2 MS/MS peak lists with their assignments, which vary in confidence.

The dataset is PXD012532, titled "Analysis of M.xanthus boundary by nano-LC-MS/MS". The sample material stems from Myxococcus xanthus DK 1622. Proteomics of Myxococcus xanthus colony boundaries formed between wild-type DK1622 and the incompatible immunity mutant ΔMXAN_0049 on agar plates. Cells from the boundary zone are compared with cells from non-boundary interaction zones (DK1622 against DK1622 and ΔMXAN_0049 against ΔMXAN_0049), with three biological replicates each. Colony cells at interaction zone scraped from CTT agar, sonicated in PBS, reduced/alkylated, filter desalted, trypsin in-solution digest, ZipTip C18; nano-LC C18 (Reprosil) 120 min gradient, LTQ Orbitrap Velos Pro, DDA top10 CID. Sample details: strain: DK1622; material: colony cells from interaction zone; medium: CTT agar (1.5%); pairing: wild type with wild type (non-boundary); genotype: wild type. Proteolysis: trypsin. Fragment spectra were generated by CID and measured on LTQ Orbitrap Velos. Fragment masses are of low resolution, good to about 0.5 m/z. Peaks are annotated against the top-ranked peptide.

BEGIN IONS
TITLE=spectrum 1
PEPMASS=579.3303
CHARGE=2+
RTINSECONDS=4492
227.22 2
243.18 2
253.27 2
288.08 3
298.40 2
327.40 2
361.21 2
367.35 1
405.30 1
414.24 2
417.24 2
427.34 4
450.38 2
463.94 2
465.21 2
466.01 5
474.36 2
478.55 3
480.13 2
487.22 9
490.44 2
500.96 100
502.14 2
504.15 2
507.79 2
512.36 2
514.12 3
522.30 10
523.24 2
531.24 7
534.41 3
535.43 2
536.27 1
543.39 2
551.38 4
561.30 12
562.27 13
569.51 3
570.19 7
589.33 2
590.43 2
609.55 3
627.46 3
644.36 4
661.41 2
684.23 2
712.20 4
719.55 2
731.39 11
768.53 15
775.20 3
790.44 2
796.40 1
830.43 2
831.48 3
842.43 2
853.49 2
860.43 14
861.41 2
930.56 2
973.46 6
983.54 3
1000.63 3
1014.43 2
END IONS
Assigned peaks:
- y2, 288.08
- y3, 417.24
- y4, 531.24
- y5, 644.36
- y6, 731.39
- y7, 860.43
- y8, 973.46
- y8++, 487.22
- b4, 427.34
- b6, 627.46
- b9, 983.54
- y7 isotope, 861.41
Assignment: ALIESLNELR 0.99
Chemical formula: C50H88N14O17 | Intensity explained: 21% | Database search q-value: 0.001

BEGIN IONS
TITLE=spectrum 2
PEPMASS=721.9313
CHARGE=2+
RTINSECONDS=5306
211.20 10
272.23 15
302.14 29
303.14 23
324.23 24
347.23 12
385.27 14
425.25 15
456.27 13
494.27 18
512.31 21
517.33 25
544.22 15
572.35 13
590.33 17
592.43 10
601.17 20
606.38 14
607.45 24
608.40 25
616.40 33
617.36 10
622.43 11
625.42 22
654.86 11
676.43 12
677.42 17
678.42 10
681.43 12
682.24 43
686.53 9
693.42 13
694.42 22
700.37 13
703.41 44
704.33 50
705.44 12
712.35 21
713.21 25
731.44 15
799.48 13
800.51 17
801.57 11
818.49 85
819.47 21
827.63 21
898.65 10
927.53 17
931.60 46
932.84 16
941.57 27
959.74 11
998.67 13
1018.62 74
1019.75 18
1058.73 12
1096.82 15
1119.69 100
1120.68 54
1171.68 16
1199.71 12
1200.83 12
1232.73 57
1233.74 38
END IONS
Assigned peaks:
- y3, 347.23
- y5, 517.33
- y6, 616.40
- y7, 731.44
- y8, 818.49
- y9, 931.60
- y10, 1018.62
- y11, 1119.69
- y12, 1232.73
- b2, 211.20
- b3, 324.23
- b4, 425.25
- b5, 512.31
- b6, 625.42
- b7, 712.35
- y8-H2O, 800.51
- b5-H2O, 494.27
- b6-H2O, 607.45
- b7-H2O, 694.42
- a8, 799.48
- p-H2O++, 713.21
- y6 isotope, 617.36
- y8-H2O isotope, 801.57
- y8 isotope, 819.47
- y10 isotope, 1019.75
- y11 isotope, 1120.68
- y12 isotope, 1233.74
Assignment: PLITSLSDVGLLSK 0.80; or PLLTSLSDVGLLSK 0.20
These differ only by I and L, which have the same mass.